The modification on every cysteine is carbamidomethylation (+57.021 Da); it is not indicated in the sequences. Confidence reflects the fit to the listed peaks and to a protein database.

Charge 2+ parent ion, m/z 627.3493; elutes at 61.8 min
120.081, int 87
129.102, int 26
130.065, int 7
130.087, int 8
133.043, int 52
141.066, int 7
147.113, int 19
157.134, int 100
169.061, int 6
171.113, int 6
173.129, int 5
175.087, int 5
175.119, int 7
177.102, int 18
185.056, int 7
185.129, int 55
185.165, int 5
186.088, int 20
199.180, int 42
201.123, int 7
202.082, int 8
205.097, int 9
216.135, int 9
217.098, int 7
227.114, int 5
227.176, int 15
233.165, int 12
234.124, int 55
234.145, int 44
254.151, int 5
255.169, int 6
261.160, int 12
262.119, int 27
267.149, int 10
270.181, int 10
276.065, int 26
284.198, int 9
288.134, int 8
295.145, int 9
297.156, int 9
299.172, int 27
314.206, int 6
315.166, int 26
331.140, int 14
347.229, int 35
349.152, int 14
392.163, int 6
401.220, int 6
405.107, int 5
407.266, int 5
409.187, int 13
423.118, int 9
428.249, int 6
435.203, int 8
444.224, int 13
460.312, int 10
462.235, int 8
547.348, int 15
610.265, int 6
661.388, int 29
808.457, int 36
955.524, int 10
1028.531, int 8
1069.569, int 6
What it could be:
#1 LANFFNSLLSK, 0.99
Theoretical neutral mass: 1252.6816 Da
Precursor error: +2.0 ppm
Intensity explained: 73%
Source protein: Cytoplasmic dynein 1 light intermediate chain 1 (DYNC1LI1, Q9Y6G9)
Protein positions: 444-454
Neutral mass: 1252.684 Da
Ion assignments: 147.113 y1; 234.145 y2; 347.229 y3; 460.312 y4; 547.348 y5; 661.388 y6; 808.457 y7; 955.524 y8; 1069.569 y9; 185.129 b2; 299.172 b3; 129.102 y1-18; 130.087 y1-17; 216.135 y2-18; 157.134 a2; 173.129 int(SL-28); 186.088 int(AN); 199.180 int(LL-28); 201.123 int(SL); 202.082 int(NS); 227.176 int(LL); 234.124 int(NF-28); 262.119 int(NF); 267.149 int(FF-28); 295.145 int(FF); 297.156 int(NSL-18); 314.206 int(SLL); 315.166 int(NSL); 331.140 int(FNS-18); 349.152 int(FNS); 409.187 int(NFF); 428.249 int(NSLL); 462.235 int(FNSL); 120.081 Imm-F

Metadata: organism=Homo sapiens. The sample: clinical group: histologically normal; time: adult; material: monocytes; extract: basic reversed-phase peptide fractionation; method: basic reversed-phase fractionation, LTQ Orbitrap Velos; fraction: 04. Acquired with HCD fragmentation.